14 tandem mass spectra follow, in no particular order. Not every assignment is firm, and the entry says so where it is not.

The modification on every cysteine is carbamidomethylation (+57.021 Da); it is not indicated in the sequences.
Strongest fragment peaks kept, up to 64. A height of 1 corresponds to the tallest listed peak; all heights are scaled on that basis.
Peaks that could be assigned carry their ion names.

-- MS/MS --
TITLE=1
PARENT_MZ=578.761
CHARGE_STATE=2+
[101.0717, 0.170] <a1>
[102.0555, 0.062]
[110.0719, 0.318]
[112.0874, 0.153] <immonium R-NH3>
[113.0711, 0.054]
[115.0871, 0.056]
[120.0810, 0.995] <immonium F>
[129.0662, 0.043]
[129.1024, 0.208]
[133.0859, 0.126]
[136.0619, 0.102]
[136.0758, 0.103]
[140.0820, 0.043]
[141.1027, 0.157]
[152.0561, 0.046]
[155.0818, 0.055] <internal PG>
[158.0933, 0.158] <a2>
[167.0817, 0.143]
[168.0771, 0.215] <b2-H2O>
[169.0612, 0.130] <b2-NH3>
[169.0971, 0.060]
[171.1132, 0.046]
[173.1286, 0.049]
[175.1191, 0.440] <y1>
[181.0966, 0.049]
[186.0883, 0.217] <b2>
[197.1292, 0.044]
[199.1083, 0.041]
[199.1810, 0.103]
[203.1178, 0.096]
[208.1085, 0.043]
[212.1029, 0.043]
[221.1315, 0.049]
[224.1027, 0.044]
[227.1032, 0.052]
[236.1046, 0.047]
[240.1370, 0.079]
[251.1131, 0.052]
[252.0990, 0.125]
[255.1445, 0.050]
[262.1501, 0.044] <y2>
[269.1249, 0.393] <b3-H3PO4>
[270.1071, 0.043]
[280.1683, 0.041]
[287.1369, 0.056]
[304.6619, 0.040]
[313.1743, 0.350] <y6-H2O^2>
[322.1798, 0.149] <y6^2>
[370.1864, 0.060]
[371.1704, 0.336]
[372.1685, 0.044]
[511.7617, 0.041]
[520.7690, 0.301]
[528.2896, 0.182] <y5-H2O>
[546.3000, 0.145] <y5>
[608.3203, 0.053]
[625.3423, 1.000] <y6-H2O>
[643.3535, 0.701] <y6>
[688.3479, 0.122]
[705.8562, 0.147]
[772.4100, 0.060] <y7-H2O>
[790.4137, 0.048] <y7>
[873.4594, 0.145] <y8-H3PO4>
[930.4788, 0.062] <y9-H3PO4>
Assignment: QGT[Phospho]FPGNLSR
Certainty: 0.95
Monoisotopic mass: 1155.5074 Da; Matched intensity: 60%

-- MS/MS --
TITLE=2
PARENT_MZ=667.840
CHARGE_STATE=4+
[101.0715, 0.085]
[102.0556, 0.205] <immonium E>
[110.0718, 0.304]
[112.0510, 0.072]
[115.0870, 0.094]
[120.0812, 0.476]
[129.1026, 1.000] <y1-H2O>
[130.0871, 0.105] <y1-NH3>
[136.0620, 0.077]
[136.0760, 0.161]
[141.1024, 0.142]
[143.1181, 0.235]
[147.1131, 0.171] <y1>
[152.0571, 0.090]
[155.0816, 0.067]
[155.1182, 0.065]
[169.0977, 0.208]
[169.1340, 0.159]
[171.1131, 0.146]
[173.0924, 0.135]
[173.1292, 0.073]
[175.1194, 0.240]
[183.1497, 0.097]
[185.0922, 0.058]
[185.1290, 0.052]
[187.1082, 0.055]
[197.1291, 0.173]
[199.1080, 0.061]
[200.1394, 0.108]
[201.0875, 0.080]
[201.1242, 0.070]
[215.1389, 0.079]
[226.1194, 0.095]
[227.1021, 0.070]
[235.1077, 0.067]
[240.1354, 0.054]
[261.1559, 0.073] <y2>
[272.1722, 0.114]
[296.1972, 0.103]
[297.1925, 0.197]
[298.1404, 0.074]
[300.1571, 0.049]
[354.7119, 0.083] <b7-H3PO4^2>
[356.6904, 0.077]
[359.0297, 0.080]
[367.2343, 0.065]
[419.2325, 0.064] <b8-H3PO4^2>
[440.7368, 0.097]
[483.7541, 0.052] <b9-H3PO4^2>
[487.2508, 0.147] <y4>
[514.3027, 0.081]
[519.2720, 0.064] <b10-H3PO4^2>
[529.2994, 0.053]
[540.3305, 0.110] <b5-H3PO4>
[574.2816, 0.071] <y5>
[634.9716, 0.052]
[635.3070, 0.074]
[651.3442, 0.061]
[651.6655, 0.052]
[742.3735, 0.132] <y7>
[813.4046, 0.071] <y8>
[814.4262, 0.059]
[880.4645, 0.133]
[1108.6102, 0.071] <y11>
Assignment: RKTAT[Phospho]PAEEAEPAKPVVAPASPENK
Certainty: 0.85
Other possibilities: RKT[Phospho]ATPAEEAEPAKPVVAPASPENK 0.10
Monoisotopic mass: 2667.3269 Da; Matched intensity: 31%

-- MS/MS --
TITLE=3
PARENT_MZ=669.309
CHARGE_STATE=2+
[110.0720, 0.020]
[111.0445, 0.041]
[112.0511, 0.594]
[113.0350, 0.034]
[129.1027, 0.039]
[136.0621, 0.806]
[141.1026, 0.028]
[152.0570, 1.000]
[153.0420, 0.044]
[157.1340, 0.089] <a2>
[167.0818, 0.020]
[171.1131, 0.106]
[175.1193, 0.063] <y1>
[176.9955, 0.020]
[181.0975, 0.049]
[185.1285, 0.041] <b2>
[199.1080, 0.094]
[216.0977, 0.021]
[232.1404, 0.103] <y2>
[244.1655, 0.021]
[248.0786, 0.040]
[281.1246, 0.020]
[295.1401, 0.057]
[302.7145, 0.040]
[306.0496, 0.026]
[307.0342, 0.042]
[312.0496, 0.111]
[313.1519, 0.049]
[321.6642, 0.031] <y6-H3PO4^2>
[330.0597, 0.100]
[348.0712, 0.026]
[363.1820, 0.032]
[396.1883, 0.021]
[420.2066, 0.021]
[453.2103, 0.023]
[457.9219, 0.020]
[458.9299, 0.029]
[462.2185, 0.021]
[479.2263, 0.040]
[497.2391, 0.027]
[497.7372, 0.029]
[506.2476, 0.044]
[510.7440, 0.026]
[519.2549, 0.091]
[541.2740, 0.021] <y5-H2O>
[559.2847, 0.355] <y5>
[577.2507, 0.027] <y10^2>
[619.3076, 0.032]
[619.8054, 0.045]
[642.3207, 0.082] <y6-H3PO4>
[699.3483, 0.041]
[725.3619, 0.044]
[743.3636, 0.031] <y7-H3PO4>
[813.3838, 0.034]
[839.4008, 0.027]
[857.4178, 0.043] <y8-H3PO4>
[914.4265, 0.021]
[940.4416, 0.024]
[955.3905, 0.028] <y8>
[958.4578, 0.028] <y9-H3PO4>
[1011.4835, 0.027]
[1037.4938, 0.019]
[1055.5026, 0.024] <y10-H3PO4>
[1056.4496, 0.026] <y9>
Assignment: IAPTNTT[Phospho]PTEGR
Certainty: 0.95
Monoisotopic mass: 1336.6024 Da; Matched intensity: 19%

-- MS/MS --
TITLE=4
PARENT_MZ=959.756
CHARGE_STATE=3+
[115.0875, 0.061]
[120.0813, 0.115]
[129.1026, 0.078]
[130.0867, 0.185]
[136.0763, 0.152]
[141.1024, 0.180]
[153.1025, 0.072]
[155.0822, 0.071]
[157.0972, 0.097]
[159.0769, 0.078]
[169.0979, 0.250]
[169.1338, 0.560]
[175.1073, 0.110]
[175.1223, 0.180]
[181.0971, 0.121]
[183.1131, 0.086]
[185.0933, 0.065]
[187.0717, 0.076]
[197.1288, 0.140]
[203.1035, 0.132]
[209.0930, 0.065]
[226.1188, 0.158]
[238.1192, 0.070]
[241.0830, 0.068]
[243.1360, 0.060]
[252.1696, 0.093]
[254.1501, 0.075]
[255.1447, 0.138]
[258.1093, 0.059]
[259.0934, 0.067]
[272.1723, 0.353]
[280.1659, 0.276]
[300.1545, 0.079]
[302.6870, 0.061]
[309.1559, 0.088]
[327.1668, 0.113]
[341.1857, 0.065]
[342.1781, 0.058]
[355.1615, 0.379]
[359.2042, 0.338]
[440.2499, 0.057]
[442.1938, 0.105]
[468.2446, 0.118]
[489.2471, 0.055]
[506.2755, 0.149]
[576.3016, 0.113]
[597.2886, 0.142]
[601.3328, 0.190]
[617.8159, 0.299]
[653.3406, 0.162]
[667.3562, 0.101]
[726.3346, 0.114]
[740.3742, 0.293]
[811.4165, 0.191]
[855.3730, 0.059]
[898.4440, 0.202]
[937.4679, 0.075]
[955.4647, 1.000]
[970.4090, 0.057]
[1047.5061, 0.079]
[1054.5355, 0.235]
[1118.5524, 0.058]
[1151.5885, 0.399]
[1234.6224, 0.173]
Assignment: no peptide assigned

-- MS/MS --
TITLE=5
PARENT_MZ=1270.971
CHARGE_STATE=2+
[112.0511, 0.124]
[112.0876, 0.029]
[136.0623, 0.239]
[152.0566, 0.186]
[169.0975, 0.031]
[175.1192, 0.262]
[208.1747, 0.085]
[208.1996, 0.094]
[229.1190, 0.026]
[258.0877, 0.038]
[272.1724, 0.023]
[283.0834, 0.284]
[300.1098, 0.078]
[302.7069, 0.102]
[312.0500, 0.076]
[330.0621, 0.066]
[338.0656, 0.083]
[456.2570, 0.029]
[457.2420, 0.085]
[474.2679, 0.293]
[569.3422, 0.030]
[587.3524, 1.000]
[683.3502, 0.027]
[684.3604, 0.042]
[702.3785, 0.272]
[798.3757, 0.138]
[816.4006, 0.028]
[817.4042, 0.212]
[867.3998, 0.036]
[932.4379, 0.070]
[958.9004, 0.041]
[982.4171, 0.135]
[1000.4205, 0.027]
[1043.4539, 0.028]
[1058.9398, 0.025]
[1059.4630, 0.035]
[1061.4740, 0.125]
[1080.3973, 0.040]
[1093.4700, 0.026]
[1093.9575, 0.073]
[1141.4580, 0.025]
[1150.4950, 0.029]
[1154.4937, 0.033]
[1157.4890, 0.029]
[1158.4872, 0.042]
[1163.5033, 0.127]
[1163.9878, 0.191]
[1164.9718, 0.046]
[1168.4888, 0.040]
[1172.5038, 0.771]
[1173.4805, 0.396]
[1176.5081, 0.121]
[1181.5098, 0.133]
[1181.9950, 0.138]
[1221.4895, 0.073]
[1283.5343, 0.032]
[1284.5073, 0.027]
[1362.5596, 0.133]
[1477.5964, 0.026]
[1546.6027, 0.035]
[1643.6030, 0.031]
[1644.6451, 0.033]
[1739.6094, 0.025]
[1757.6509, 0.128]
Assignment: unidentified

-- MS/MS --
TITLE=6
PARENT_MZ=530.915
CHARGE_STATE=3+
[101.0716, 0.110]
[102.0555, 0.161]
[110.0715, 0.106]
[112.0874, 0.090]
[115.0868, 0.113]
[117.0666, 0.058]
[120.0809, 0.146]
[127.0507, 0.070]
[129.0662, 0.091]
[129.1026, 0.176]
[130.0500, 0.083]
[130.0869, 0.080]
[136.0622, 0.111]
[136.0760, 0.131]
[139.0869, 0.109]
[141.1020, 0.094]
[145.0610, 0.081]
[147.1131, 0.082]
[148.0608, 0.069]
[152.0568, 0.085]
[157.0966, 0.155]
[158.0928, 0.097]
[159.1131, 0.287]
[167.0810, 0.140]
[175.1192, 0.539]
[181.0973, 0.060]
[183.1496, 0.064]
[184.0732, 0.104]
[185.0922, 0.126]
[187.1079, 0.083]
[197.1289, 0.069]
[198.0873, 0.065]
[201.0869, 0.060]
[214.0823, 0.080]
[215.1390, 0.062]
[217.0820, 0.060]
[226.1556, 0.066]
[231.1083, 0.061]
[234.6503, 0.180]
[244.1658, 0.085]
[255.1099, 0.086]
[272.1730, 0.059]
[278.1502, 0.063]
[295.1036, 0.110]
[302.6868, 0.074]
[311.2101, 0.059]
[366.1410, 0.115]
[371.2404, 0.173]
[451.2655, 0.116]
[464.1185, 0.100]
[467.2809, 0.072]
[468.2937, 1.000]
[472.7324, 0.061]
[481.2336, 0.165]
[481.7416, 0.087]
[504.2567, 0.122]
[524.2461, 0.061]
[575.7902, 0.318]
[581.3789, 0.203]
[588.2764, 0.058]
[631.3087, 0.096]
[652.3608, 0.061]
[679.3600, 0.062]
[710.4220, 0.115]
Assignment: unidentified

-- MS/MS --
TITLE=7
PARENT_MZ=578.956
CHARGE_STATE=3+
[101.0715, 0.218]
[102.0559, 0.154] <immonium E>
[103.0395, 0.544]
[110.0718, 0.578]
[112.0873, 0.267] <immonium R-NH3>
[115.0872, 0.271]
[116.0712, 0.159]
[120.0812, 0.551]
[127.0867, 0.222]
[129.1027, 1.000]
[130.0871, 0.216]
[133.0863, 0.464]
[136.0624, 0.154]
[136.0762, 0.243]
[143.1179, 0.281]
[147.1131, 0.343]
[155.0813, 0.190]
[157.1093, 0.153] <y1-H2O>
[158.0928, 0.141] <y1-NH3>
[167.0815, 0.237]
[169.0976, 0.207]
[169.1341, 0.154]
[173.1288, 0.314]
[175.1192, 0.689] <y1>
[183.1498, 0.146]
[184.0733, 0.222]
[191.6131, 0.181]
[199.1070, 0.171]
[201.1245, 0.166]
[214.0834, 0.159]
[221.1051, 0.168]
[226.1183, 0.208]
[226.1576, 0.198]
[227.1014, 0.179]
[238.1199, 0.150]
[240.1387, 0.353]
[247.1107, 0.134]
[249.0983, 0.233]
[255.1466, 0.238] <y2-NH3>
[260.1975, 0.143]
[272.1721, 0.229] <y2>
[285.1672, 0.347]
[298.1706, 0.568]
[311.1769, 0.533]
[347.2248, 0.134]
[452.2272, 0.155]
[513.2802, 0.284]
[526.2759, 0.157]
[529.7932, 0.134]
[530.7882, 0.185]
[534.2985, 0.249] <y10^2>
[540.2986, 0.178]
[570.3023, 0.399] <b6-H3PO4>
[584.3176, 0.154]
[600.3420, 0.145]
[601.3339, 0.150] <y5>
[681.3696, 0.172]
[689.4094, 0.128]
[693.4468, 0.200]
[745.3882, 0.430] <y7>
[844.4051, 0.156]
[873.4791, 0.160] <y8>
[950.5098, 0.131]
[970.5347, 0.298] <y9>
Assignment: RATGTT[Phospho]PPKGSESIPR
Certainty: 0.55
Other possibilities: RATGT[Phospho]TPPKGSESIPR 0.20; RAT[Phospho]GTTPPKGSESIPR 0.10

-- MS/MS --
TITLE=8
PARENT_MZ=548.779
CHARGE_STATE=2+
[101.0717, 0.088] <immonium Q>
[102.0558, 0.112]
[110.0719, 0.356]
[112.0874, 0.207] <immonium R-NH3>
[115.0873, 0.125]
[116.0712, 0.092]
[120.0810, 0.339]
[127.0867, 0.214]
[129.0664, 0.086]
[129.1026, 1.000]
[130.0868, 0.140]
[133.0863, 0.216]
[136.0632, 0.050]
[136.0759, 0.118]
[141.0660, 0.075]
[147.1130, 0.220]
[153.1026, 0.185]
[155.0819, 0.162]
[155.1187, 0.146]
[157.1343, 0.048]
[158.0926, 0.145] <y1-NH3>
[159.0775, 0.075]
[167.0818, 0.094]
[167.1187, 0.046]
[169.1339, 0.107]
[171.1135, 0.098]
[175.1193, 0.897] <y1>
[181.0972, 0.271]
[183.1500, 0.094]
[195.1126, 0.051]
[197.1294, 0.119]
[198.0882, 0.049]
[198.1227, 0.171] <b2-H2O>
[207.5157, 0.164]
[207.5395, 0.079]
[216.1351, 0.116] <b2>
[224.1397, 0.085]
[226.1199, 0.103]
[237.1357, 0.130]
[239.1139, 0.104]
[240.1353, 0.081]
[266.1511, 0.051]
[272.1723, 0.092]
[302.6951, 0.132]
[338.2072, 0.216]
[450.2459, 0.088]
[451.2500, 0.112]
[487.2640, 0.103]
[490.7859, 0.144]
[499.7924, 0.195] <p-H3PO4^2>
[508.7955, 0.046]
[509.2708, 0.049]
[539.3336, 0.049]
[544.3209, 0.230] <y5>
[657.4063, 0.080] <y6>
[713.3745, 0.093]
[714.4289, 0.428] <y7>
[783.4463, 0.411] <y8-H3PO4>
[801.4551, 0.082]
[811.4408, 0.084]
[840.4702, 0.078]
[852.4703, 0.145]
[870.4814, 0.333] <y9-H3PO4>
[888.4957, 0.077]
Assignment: KSS[Phospho]GLGQALR
Certainty: 0.85
Other possibilities: KS[Phospho]SGLGQALR 0.15
Monoisotopic mass: 1095.5438 Da; Matched intensity: 32%

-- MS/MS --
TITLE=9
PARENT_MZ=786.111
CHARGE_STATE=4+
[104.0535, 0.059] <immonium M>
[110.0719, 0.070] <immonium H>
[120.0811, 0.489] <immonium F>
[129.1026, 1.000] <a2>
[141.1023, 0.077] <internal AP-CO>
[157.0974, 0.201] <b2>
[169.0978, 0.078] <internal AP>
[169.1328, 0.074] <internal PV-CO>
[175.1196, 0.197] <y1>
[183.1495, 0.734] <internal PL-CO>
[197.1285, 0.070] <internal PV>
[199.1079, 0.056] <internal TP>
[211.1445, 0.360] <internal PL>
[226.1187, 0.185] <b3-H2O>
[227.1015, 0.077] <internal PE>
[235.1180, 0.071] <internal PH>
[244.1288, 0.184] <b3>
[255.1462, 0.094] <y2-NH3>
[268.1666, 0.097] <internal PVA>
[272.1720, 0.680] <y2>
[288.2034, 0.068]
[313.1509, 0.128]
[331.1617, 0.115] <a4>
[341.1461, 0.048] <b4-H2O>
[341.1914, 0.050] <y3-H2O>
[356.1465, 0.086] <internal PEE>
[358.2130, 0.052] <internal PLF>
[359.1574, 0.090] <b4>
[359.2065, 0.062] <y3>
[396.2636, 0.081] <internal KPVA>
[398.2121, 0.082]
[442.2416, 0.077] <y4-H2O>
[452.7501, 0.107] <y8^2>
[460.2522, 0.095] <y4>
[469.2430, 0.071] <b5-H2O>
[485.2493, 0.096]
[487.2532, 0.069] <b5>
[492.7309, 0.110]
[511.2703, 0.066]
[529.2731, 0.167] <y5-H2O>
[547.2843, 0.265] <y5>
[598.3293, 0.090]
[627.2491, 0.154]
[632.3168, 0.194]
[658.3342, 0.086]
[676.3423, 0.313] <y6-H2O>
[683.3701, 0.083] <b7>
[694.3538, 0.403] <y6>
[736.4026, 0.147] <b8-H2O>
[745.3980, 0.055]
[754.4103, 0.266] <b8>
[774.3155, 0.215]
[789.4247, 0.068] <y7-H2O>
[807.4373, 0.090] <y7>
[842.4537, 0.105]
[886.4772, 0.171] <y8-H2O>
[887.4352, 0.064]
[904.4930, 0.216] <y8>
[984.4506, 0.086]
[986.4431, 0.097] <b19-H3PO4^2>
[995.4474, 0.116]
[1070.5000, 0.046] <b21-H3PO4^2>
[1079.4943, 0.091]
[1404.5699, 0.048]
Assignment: GVSDKPVAPEEMS[Phospho]PHPDDTPAPLFSTSPR
Certainty: 0.40
Other possibilities: GVSDKPVAPEEMSPHPDDTPAPLFSTS[Phospho]PR 0.30; GVSDKPVAPEEMSPHPDDT[Phospho]PAPLFSTSPR 0.15; GVSDKPVAPEEMSPHPDDTPAPLFS[Phospho]TSPR 0.10

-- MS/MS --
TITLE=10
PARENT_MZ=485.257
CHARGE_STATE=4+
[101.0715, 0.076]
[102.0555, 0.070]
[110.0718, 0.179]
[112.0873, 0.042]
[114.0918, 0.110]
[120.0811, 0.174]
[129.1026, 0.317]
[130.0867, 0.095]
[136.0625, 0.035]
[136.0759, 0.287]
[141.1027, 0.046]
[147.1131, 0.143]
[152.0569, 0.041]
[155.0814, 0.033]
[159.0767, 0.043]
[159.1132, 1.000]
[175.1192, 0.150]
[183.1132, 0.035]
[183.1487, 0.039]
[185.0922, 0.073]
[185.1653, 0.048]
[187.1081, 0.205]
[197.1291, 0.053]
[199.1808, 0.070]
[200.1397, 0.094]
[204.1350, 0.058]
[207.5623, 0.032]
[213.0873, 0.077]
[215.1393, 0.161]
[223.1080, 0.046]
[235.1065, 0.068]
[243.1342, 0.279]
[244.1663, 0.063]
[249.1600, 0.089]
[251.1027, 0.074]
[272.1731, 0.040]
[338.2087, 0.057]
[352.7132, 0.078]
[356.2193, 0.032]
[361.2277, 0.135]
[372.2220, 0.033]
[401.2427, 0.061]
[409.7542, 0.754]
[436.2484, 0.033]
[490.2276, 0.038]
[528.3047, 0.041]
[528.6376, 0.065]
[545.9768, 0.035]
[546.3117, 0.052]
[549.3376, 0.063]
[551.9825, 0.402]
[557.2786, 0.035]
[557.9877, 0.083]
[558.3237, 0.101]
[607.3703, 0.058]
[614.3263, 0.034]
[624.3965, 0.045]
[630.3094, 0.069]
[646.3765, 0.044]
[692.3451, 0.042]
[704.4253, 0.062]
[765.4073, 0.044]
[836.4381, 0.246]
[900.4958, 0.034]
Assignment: unknown

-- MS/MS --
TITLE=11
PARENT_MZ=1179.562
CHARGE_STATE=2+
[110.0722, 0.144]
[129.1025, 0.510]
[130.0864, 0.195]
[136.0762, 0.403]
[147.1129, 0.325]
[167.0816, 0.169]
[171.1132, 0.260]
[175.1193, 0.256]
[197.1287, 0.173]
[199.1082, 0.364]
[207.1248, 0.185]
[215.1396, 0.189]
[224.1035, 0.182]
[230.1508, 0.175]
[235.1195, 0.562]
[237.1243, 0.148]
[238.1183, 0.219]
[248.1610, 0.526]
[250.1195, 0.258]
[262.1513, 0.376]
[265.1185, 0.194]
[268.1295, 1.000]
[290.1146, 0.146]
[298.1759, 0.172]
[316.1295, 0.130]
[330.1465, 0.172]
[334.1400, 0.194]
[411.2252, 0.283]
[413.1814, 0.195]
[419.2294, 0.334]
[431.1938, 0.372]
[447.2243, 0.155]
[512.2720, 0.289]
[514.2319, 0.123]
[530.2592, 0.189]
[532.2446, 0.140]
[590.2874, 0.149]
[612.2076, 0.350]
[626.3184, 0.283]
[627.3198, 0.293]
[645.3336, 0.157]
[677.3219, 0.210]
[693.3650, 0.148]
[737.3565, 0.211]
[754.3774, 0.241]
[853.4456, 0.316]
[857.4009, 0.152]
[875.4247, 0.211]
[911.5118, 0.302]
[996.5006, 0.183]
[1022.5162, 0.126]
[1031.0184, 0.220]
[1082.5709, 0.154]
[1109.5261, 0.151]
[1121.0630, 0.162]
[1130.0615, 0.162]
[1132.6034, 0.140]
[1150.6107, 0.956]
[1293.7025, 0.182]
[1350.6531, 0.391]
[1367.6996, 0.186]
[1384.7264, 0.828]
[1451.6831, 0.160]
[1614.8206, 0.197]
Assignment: no reliable match

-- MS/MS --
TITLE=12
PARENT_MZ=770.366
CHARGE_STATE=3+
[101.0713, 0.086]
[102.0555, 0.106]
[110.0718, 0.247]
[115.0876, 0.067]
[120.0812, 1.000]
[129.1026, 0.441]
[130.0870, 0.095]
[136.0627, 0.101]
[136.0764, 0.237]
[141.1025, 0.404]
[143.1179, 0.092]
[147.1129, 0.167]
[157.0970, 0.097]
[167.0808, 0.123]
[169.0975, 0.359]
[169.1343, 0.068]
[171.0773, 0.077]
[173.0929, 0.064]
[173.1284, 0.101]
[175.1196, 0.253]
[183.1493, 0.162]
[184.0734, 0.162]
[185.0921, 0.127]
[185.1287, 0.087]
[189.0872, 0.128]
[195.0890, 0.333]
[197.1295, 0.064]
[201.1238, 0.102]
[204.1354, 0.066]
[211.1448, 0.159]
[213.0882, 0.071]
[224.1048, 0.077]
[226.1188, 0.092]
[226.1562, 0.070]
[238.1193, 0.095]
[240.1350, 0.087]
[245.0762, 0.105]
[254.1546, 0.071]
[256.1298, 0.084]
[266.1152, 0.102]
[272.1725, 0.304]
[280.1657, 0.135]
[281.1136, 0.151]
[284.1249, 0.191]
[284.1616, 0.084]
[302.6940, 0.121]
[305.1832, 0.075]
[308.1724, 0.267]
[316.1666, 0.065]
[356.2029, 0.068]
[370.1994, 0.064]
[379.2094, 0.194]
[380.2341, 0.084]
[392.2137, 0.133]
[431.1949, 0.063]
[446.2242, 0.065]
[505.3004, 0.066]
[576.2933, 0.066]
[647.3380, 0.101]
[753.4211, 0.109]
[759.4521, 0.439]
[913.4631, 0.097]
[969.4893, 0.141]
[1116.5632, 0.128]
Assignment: unknown

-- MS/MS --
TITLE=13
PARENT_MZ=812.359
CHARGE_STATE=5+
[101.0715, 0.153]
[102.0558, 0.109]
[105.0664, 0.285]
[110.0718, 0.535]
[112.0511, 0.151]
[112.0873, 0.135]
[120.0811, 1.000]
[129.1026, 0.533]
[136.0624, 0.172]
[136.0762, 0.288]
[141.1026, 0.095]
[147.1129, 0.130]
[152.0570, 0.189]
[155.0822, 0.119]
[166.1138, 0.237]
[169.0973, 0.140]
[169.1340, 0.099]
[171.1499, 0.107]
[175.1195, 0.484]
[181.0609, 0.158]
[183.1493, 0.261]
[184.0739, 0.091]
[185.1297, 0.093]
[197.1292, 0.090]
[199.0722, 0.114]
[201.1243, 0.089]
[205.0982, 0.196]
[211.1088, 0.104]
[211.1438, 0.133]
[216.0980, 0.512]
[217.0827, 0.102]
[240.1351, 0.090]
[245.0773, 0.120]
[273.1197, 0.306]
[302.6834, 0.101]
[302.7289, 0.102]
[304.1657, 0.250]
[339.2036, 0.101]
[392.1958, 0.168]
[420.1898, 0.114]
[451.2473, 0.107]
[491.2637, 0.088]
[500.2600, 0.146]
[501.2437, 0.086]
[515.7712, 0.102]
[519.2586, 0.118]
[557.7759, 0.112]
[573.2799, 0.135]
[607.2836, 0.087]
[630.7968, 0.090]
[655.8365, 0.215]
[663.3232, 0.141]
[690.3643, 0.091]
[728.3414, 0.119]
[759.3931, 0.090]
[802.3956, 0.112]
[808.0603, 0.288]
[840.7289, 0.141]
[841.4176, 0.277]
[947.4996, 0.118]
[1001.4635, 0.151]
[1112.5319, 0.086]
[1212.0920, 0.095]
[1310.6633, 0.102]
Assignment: no reliable match

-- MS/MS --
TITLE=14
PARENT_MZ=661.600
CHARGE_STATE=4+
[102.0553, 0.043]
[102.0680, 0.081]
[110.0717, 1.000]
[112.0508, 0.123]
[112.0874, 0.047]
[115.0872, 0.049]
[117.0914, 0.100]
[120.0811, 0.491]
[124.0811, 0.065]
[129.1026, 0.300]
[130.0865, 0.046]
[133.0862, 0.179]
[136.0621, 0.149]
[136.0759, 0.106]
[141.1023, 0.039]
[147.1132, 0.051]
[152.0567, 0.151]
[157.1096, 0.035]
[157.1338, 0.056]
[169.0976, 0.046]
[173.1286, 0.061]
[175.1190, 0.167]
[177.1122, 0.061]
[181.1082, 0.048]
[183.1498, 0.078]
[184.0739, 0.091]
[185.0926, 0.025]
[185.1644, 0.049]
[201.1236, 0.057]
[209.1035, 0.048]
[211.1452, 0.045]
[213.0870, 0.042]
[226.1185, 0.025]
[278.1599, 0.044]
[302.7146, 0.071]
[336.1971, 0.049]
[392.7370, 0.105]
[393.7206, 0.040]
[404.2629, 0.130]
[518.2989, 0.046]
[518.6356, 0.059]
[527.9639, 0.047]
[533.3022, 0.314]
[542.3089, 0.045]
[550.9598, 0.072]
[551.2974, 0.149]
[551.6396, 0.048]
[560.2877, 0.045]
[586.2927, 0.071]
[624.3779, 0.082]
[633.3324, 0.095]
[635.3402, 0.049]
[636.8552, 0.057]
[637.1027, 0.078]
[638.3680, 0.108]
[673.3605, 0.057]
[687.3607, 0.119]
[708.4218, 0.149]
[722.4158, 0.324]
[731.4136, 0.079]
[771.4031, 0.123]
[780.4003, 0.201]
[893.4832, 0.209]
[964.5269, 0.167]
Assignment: unassigned

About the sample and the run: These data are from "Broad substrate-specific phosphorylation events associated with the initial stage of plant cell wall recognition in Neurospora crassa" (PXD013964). Organism(s): Neurospora crassa. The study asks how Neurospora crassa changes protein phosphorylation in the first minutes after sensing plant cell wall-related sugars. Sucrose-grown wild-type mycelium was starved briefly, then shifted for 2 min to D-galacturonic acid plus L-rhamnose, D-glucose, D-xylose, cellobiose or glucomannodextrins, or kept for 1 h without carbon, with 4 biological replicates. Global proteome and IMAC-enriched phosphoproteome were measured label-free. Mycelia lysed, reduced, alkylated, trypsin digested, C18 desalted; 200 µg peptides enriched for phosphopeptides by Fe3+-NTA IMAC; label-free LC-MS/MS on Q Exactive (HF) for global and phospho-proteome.